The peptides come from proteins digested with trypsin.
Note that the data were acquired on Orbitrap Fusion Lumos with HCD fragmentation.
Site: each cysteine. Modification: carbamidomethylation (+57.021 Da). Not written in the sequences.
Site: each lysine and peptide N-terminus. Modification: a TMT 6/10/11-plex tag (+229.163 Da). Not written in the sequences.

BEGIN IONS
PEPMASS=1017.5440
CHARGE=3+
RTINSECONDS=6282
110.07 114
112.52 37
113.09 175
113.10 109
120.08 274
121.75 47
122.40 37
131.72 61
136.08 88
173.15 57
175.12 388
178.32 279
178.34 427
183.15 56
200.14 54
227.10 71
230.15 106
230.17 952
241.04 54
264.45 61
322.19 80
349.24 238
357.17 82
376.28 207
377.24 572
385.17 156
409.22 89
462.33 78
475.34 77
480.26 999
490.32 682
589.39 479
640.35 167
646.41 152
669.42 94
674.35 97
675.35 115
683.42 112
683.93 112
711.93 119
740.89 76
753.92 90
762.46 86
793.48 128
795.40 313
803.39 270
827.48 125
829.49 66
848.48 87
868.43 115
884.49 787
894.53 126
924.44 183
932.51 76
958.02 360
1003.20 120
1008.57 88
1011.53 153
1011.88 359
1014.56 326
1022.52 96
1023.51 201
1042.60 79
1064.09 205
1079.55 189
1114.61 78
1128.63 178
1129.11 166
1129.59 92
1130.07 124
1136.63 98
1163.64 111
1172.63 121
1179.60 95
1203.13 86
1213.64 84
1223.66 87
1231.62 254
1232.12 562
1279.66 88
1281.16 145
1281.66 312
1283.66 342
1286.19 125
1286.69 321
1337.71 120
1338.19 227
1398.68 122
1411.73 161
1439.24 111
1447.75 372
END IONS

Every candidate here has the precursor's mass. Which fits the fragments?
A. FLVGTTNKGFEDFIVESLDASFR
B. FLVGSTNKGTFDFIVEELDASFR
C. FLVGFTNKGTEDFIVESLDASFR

C, that is, FLVGFTNKGTEDFIVESLDASFR. Ion types: b and y; matched: 24 for A, 13 for B and 29 for C.

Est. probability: 0.99
Marked peaks:
120.08 → F immonium
175.12 → y1
230.17 → whole tag
322.19 → y2
349.24 → a1
377.24 → b1
409.22 → y3
462.33 → a2
480.26 → y4
490.32 → b2
589.39 → b3
646.41 → b4
683.42 → b8++
711.93 → b9++
762.46 → b10++
793.48 → b5
795.40 → y7
884.49 → b12++
894.53 → b6
924.44 → y8
958.02 → b13++
1008.57 → b7
1011.53 → prec-H2O+++
1011.88 → prec-NH3+++
1014.56 → b14++
1023.51 → y9
1064.09 → b15++
1128.63 → b16++
1129.59 → y18++
1231.62 → y20++
1232.12 → y20++ 13C
1281.16 → y21++
1281.66 → y21++ 13C
1283.66 → y11
1286.19 → b19++
1286.69 → b19++ 13C
1337.71 → y22++
1398.68 → y12